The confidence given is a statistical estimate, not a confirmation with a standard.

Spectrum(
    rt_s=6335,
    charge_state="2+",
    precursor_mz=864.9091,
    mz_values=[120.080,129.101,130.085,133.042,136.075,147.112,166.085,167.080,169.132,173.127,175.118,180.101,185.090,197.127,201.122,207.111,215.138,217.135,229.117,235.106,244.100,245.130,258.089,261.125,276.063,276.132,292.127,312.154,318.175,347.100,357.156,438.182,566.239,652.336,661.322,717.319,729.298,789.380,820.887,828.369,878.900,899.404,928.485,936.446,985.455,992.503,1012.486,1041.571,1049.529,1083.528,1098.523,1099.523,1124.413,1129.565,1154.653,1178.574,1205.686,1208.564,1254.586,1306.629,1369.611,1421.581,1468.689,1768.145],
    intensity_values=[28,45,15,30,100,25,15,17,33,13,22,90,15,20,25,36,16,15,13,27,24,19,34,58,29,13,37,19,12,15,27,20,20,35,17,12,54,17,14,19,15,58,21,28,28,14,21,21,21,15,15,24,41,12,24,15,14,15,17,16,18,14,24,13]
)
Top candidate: AYGMQELFQQTQER
ID confidence: 0.90
PTMs: none; Molecular formula: C74H113N21O25S; Error: +5.7 ppm; Bond coverage: 9 of 13; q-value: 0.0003; Taxon: Sparus aurata
Interpreted peaks: [(120.08, "immonium F"), (136.08, "immonium Y"), (175.12, "y1"), (207.11, "a2"), (235.11, "b2"), (292.13, "b3"), (661.32, "y5"), (789.38, "y6"), (936.45, "y7"), (1049.53, "y8"), (1178.57, "y9"), (1306.63, "y10")]
Likely co-fragmented peptide: LM[Oxidation]VDGNAIAVYQC[Carbamidomethyl]MK (2+, m/z 864.91): y1 147.11, b2 261.13, y3 438.18, y4 566.24, b7 717.32, y5 729.30, y6 828.37, y7 899.40, y8 1012.49, y9 1083.53, y11 1254.59, y12 1369.61, y13 1468.69

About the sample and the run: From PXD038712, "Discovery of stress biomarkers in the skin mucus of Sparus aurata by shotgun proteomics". The sample is from Sparus aurata. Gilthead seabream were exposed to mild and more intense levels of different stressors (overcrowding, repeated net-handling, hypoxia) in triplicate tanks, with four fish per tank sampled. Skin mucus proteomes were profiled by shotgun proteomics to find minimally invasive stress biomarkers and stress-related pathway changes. Sample conditions: material: skin mucus; treatment: repeated net-handling. Protease used: trypsin. Instrument: Q Exactive.